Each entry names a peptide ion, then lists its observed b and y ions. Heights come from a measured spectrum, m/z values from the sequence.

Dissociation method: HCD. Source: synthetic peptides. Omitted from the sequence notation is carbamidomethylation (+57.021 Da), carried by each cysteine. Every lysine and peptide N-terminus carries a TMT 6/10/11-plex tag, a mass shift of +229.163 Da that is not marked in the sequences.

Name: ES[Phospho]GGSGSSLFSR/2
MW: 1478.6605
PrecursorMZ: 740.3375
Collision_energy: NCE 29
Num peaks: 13
175.12 93 y1
262.15 20 y2
359.21 100 b1
409.22 27 y3
522.30 14 y4
526.21 45 b2
609.34 9 y5
640.25 7 b4
753.39 20 y7
840.42 15 y8
897.44 11 y9
954.46 98 y10
1218.52 7 b10

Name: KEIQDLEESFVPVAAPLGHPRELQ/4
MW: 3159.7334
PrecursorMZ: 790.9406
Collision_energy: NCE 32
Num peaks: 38
147.08 3 y1
358.74 2 b2++
390.21 4 y6++
415.28 2 b3++
418.72 4 y7++
475.26 2 y8++
479.31 4 b4++
523.79 46 y9++
536.82 20 b5++
545.30 1 y4
559.31 13 y10++
593.37 16 b6++
594.83 7 y11++
642.36 24 y5
644.36 2 y12++
657.89 24 b7++
692.89 24 y13++
722.41 34 b8++
742.42 2 y14++
765.92 86 b9++
779.42 9 y6
836.44 19 y7
839.46 86 b10++
840.47 20 b19+++
888.99 100 b11++
937.52 1 b12++
949.52 6 y8
987.05 4 b13++
1022.57 2 b14++
1046.57 66 y9
1058.09 3 b15++
1072.64 1 b5
1117.61 14 y10
1188.65 13 y11
1287.72 3 y12
1384.77 17 y13
1386.78 3 b21++
1776.98 1 b11

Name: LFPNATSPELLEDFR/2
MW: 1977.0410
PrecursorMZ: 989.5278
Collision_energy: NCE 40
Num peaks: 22
175.12 21 y1
322.19 100 y2
343.25 71 b1
437.21 7 y3
490.32 31 b2
566.26 2 y4
587.38 1 b3
679.34 4 y5
701.42 8 b4
772.46 6 b5
792.43 8 y6
873.50 5 b6
921.47 1 y7
960.54 5 b7
1018.52 8 y8
1105.55 4 y9
1186.63 2 b9
1206.60 3 y10
1277.64 3 y11
1391.68 2 y12
1488.73 8 y13
1635.80 2 y14

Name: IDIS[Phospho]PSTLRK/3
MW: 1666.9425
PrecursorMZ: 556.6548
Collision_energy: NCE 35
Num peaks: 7
323.23 4 y3++
343.25 7 b1
373.76 4 y4++
376.28 10 y1
458.28 22 b2
465.80 100 y6++
571.37 3 b3

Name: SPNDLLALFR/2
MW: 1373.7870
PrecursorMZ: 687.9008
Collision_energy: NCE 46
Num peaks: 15
175.12 49 y1
317.20 32 b1
322.19 8 y2
435.27 7 y3
506.31 10 y4
528.30 7 b3
619.39 7 y5
643.32 100 b4
732.48 37 y6
756.41 42 b5
847.50 4 y7
869.49 16 b6
940.53 8 b7
961.55 4 y8
1058.60 10 y9